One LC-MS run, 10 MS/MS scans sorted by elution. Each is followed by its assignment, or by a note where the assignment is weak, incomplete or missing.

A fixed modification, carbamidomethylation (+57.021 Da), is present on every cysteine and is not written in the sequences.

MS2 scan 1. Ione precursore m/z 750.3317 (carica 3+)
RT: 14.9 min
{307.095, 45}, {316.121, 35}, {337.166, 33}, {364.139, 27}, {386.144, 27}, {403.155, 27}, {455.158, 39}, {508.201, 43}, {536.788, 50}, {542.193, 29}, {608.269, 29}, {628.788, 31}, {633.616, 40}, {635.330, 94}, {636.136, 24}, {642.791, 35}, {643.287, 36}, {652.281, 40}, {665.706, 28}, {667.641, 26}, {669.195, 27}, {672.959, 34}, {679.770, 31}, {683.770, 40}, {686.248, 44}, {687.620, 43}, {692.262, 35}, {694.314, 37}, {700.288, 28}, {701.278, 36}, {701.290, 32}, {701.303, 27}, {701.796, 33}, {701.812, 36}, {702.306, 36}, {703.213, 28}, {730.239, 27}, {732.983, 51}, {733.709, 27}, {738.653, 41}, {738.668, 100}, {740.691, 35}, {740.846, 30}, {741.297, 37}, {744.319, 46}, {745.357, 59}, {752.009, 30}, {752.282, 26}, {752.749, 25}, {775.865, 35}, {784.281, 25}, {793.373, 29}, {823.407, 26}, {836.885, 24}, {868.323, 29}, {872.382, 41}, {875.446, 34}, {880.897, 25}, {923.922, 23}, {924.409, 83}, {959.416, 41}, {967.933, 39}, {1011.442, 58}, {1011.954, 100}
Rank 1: GGGGSSSSSSELST[Phospho]PEKPPHQR
Confidence: 0.35
Could also be: GGGGSSSSSSELS[Phospho]TPEKPPHQR - 0.25
The doubt is over which residue is modified.
Fragment annotation, taking the likeliest candidate:
mz,ion
316.121,b5
403.155,b6
628.788,y10(2+)
740.846,y12-H2O(2+)
744.319,p-H2O(3+)
793.373,y13(2+)
836.885,y14(2+)
923.922,y16(2+)

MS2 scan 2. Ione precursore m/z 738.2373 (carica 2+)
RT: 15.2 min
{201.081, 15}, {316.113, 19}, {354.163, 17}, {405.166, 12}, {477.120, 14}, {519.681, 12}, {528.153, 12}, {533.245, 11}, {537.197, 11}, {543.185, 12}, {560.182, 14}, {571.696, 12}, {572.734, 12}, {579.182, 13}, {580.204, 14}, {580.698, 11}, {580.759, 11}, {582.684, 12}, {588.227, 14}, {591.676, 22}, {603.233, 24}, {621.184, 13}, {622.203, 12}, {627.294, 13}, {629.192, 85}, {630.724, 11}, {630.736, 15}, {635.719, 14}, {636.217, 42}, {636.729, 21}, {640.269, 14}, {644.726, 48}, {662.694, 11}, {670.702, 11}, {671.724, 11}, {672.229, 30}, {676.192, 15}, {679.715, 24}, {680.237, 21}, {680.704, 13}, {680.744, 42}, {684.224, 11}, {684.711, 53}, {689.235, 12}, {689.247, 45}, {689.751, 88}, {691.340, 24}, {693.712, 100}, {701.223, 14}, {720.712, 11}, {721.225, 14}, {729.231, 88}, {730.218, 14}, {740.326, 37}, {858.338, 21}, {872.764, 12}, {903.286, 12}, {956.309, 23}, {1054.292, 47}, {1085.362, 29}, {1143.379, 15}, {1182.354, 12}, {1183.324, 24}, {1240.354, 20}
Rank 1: QAS[Phospho]VHDS[Phospho]GEEGEA
Confidence: 0.90
Could also be: n/a
From protein: Protein phosphatase Slingshot homolog 3 (SSH3, Q8TE77)
Fragment annotation:
mz,ion
316.113,internal GEE
405.166,y4
580.204,b11-H3PO4(2+)
591.676,b10-H2O(2+)
603.233,b5
629.192,b11(2+)
644.726,b12-H3PO4(2+)
684.711,b12-H2O(2+)
689.247,p-H3PO4(2+)
693.712,b12(2+)
701.223,b6-NH3
729.231,p-H2O(2+)
1054.292,b9-NH3
1182.354,b10-H2O
1183.324,b10-NH3
1240.354,b11-NH3

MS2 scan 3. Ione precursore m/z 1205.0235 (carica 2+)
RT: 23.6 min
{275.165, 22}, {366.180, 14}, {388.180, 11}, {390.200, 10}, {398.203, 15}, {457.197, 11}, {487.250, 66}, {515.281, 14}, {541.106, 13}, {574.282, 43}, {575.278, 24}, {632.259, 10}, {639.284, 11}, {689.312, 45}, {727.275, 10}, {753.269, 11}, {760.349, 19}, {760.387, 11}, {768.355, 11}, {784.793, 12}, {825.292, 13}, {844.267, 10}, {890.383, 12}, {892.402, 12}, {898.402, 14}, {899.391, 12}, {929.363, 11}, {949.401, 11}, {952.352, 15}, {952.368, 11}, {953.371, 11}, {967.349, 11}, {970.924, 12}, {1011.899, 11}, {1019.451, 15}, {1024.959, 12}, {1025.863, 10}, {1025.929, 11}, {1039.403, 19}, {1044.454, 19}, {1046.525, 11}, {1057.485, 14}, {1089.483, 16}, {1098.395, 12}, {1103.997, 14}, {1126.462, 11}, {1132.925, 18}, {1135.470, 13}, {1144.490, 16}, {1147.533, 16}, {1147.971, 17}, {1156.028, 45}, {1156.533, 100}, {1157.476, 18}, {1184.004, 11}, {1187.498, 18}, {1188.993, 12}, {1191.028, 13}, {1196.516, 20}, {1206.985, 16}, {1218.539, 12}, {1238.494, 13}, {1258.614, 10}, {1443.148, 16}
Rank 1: ACRS[Phospho]PTAQSPTPSVEADSPDQK
Confidence: 0.90
Could also be: ACRSPT[Phospho]AQSPTPSVEADSPDQK - 0.05
The doubt is over which residue is modified.
From protein: GRAM domain-containing protein 2B (GRAMD2B, Q96HH9)
Fragment annotation, taking the likeliest candidate:
mz,ion
388.180,b3
390.200,y3
398.203,internal PTAQ
457.197,b4-H3PO4
487.250,y4
574.282,y5
689.312,y6
753.269,b6
760.349,y7
952.368,b8
953.371,b18-NH3(2+)
1039.403,b9
1057.485,y10-H2O
1089.483,y20(2+)
1156.028,p-H3PO4(2+)
1156.533,p-H3PO4(2+) iso1
1196.516,p-NH3(2+)

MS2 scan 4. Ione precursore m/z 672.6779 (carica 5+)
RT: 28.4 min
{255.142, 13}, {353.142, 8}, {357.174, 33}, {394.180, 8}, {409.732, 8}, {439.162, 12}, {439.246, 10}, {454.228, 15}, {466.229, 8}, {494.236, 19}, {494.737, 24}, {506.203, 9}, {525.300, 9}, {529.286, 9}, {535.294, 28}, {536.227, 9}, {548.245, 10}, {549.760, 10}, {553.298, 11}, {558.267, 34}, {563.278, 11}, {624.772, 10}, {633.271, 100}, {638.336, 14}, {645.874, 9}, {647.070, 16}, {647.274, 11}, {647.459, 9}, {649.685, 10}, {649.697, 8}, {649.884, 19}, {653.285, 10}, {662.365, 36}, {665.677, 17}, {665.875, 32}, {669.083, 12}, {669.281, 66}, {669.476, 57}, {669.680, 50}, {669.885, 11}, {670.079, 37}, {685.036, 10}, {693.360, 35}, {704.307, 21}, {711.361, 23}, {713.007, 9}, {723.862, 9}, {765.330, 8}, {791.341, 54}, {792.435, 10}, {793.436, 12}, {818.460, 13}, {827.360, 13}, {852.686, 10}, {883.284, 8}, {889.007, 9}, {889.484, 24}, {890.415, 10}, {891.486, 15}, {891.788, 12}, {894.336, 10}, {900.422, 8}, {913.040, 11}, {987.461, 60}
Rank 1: QHQETSACDS[Phospho]PHGEDGPGDFAHTGVPGHVPR
Confidence: 0.40
Could also be: QHQETS[Phospho]ACDSPHGEDGPGDFAHTGVPGHVPR - 0.10; QHQET[Phospho]SACDSPHGEDGPGDFAHTGVPGHVPR - 0.05
The doubt is over which residue is modified.
Fragment annotation, taking the likeliest candidate:
mz,ion
255.142,y2-NH3
394.180,b3
409.732,y8(2+)
506.203,b4-NH3
647.070,y30(5+)
647.274,y30(5+) iso1
662.365,y6
669.083,p-H2O(5+)
669.281,p-NH3(5+)
669.476,p-NH3(5+) iso1
669.680,p-NH3(5+) iso2
669.885,p-NH3(5+) iso3
723.862,y14(2+)
818.460,y8

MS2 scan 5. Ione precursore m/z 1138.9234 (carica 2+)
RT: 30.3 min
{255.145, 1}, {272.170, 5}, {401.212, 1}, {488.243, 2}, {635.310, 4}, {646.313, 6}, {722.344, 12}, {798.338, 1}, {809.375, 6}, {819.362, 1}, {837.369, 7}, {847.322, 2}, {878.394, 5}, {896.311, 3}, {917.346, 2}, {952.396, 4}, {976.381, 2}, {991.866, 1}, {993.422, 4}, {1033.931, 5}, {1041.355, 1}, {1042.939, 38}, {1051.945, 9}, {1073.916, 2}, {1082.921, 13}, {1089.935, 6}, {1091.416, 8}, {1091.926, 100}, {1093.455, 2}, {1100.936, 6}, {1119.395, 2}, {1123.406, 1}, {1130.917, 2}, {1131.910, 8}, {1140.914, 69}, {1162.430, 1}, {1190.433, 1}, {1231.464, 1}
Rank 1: TEFDSCDQYSMAAEKDS[Phospho]GR
Confidence: 0.35
Could also be: TEFDSCDQYS[Phospho]MAAEKDSGR - 0.15; T[Phospho]EFDSCDQYSMAAEKDSGR - 0.05
The doubt is over which residue is modified.
Fragment annotation, taking the likeliest candidate:
mz,ion
1089.935,p-H3PO4(2+)

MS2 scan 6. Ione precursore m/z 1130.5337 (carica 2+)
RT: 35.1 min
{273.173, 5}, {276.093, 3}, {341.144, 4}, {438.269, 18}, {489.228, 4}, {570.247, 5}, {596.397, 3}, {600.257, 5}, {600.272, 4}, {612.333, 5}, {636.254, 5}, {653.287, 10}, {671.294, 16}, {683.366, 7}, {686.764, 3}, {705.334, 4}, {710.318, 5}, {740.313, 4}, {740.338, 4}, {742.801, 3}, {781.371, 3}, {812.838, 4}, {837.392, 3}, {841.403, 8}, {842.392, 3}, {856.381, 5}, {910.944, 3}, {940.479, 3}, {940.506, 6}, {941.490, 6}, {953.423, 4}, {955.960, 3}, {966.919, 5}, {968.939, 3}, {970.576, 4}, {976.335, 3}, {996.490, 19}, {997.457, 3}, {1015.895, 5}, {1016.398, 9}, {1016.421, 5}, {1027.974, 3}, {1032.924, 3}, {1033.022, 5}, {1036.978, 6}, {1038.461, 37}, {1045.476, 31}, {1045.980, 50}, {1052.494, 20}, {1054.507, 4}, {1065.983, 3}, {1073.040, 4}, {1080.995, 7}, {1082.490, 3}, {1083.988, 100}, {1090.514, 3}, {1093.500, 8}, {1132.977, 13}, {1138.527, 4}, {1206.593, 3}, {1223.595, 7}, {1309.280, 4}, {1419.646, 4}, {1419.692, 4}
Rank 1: VAPGPSSGSTPGQVPGSSALSS[Phospho]PR
Confidence: 0.50
Could also be: VAPGPSSGSTPGQVPGSSALS[Phospho]SPR - 0.10
The doubt is over which residue is modified.
Fragment annotation, taking the likeliest candidate:
mz,ion
653.287,y13-NH3(2+)
710.318,y6
841.403,b10
940.479,y10-H3PO4
996.490,y22-H3PO4(2+)
1036.978,y22-NH3(2+)
1038.461,y10
1045.476,y22(2+)
1045.980,y22(2+) iso1
1080.995,y23(2+)
1419.646,y14

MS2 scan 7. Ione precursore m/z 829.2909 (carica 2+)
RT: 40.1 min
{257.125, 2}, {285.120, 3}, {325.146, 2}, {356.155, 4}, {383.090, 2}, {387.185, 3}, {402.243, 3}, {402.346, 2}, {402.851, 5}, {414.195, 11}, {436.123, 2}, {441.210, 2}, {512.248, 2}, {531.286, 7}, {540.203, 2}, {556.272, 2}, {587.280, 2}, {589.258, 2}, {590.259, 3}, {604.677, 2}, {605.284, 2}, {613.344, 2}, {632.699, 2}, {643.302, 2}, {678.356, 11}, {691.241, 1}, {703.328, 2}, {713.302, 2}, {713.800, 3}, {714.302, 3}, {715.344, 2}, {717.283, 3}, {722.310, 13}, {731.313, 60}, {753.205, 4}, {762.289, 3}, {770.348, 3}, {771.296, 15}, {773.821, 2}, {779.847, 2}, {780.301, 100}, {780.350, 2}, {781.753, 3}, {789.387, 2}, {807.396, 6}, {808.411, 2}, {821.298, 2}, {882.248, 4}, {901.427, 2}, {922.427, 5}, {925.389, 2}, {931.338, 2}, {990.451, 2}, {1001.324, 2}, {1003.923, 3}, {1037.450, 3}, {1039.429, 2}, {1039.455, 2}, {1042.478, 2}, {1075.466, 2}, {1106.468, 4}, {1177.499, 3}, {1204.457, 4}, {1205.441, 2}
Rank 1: GS[Phospho]GTAS[Phospho]DDEFENLR
Confidence: 0.95
Could also be: n/a
From protein: E3 ubiquitin-protein ligase HUWE1 (HUWE1, Q7Z6Z7)
Fragment annotation:
mz,ion
285.120,b4-H3PO4
356.155,b5-H3PO4
383.090,b4
402.243,y3
436.123,b5-H2O
531.286,y4
589.258,y10-H3PO4(2+)
678.356,y5
717.283,y12(2+)
753.205,b8-H3PO4
780.301,p-H3PO4(2+)
789.387,y6-H2O
807.396,y6
882.248,b9-H3PO4
922.427,y7
1037.450,y8
1106.468,y9-H3PO4
1177.499,y10-H3PO4
1204.457,y9

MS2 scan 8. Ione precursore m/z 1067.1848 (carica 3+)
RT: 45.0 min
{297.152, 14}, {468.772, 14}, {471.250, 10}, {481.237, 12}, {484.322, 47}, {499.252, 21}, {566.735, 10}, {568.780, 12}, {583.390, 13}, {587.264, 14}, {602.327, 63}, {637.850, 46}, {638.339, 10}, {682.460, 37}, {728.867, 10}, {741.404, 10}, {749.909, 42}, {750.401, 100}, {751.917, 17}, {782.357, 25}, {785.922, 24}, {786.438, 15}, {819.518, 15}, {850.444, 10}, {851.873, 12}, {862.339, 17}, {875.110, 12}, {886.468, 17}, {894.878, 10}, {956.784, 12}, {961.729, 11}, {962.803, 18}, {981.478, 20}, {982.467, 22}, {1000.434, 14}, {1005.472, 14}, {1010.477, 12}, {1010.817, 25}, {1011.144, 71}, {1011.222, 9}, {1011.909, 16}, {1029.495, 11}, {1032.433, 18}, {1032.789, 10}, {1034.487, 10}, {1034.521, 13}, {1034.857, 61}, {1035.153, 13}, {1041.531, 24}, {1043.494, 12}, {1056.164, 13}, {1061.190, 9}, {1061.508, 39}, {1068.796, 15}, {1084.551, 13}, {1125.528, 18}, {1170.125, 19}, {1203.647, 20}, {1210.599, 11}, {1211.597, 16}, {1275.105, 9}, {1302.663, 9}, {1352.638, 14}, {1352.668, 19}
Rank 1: VASGPS[Phospho]PGEGISPQSAQAPQAPGDNHVVPVLR
Confidence: 0.35
Could also be: VASGPSPGEGIS[Phospho]PQSAQAPQAPGDNHVVPVLR - 0.25; VASGPSPGEGISPQS[Phospho]AQAPQAPGDNHVVPVLR - 0.15; VAS[Phospho]GPSPGEGISPQSAQAPQAPGDNHVVPVLR - 0.15
The doubt is over which residue is modified.
From protein: Major vault protein (MVP, Q14764)
Fragment annotation, taking the likeliest candidate:
mz,ion
297.152,b4-H2O
481.237,b6-H3PO4
484.322,y4
583.390,y5
682.460,y6
741.404,y14-NH3(2+)
749.909,y14(2+)
819.518,y7
862.339,b9
981.478,y29(3+)
1032.433,b11
1034.521,p-H3PO4(3+)
1061.190,p-H2O(3+)
1061.508,p-NH3(3+)
1084.551,y21(2+)
1302.663,y26-NH3(2+)

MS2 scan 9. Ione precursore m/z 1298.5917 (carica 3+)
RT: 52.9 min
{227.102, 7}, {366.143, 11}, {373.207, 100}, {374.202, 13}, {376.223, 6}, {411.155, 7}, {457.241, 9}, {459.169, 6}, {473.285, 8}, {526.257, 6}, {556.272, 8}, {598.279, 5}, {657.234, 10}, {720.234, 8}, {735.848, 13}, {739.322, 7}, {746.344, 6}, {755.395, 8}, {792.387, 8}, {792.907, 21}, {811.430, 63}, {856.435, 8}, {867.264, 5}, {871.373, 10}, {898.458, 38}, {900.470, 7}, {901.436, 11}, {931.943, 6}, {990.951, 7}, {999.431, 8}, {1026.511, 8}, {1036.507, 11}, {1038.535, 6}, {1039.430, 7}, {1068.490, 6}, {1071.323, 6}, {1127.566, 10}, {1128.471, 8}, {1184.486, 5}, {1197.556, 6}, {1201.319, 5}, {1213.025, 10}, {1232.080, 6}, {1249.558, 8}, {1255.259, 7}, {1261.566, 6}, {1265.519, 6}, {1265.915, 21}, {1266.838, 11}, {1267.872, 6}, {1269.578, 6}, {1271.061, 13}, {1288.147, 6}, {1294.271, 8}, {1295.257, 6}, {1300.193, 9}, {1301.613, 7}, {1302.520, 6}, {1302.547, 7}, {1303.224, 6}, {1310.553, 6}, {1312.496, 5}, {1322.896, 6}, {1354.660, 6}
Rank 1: QQGLEDAEQELLSDDASSVSQIQS[Phospho]QTQSPQNVPEK
Confidence: 0.35
Could also be: QQGLEDAEQELLS[Phospho]DDASSVSQIQSQTQSPQNVPEK - 0.20; QQGLEDAEQELLSDDASSVS[Phospho]QIQSQTQSPQNVPEK - 0.10; QQGLEDAEQELLSDDASS[Phospho]VSQIQSQTQSPQNVPEK - 0.10
The doubt is over which residue is modified.
Fragment annotation, taking the likeliest candidate:
mz,ion
227.102,internal PE
373.207,y3
457.241,internal SQIQ
556.272,b5
811.430,y7
871.373,b8
898.458,y8
999.431,b9
1026.511,y9
1127.566,y10
1128.471,b10
1261.566,y23-H2O(2+)
1265.915,p-H3PO4(3+)
1354.660,b12

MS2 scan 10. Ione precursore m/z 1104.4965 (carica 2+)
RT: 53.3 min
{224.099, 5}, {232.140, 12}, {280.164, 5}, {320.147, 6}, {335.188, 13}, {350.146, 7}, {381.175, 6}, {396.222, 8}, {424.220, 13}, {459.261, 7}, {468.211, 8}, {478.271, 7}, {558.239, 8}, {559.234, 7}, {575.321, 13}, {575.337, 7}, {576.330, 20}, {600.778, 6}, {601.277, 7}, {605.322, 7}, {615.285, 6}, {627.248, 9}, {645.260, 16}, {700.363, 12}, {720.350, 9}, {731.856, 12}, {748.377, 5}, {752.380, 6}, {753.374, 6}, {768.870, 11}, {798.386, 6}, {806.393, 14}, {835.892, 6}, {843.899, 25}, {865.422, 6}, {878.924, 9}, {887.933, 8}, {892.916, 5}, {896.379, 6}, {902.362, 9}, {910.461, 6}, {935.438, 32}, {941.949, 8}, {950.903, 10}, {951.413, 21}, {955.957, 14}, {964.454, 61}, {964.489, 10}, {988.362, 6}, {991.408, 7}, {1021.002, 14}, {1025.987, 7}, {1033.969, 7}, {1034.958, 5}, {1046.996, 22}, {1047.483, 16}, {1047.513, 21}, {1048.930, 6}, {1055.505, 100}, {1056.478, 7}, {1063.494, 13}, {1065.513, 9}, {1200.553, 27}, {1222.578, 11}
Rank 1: S[Phospho]LPGSPEFLHQEACPFVGR
Confidence: 0.98
Could also be: n/a
From protein: Dual specificity testis-specific protein kinase 2 (TESK2, Q96S53)
Fragment annotation:
mz,ion
232.140,y2
280.164,b3-H3PO4
350.146,a3
424.220,b5-H3PO4
478.271,y4
575.337,y5
600.778,y10(2+)
601.277,y10(2+) iso1
806.393,y7
843.899,y14(2+)
910.461,b9-H3PO4
935.438,y8
964.454,y17(2+)
1021.002,y18(2+)
1047.513,b10-H3PO4
1055.505,p-H3PO4(2+)
1063.494,y9
1200.553,y10

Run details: This one is from Homo sapiens. The enzyme used for digestion was trypsin. MS/MS acquired on autoflex.